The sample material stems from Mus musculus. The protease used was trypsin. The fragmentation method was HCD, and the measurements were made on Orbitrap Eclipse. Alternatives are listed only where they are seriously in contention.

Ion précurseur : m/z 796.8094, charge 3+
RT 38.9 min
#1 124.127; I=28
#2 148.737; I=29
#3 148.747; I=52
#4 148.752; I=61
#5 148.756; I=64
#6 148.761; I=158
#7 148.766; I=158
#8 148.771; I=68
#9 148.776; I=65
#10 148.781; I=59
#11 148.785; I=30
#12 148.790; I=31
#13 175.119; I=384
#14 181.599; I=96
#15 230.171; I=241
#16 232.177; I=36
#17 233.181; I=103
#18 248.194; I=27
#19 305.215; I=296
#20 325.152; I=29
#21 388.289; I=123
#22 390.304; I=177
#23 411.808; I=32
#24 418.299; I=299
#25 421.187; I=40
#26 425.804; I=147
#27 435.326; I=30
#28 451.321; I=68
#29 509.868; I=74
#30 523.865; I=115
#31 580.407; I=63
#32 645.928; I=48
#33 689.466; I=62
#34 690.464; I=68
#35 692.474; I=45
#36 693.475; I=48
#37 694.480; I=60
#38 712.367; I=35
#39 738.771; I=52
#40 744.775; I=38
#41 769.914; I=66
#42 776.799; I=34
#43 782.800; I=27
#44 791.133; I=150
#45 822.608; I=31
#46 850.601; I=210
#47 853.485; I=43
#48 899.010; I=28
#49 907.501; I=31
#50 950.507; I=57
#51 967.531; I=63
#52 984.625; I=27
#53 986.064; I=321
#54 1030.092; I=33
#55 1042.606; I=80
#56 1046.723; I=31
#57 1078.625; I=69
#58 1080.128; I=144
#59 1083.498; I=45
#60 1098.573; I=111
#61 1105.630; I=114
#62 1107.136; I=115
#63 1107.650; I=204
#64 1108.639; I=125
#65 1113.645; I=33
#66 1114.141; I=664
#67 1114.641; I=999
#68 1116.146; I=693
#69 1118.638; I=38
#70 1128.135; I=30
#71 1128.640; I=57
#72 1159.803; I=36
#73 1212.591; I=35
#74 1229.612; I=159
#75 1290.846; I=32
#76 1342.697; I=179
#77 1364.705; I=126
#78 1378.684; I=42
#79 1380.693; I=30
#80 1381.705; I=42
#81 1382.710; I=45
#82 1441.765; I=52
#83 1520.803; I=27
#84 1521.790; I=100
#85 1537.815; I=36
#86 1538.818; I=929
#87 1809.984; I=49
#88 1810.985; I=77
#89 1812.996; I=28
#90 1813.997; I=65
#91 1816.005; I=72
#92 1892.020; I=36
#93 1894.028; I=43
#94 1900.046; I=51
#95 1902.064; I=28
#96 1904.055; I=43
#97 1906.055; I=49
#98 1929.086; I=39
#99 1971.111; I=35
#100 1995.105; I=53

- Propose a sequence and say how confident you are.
  [TMTpro]-IK[TMTpro]PVLMMNK[TMTpro]MDR (high, 99%)

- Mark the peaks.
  {"175.119": "y1", "305.215": "whole tag", "390.304": "a1", "418.299": "b1", "421.187": "y3", "425.804": "b2²⁺", "523.865": "b4²⁺", "580.407": "b5²⁺", "645.928": "b6²⁺", "769.914": "y10²⁺", "791.133": "precursor-NH3³⁺", "822.608": "a2", "850.601": "b2", "853.485": "y4", "950.507": "y5-NH3", "967.531": "y5", "984.625": "b9²⁺", "986.064": "y11²⁺", "1046.723": "b4", "1098.573": "y6", "1107.650": "b11²⁺", "1159.803": "b5", "1212.591": "y7-NH3", "1229.612": "y7", "1290.846": "b6", "1342.697": "y8", "1441.765": "y9", "1520.803": "y10-H2O", "1521.790": "y10-NH3", "1538.818": "y10", "1971.111": "y11"}

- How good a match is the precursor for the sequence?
  The expected m/z is 796.8085, making the error +1.1 ppm.

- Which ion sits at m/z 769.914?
  m/z 769.914 = y10²⁺; the last 10 residues (PVLMMNKMDR), charge 2+.

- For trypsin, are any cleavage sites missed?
  1, C-terminal to K9.

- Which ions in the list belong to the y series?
  y1, y3, y4, y5, y6, y7, y8, y9, y10 and y11.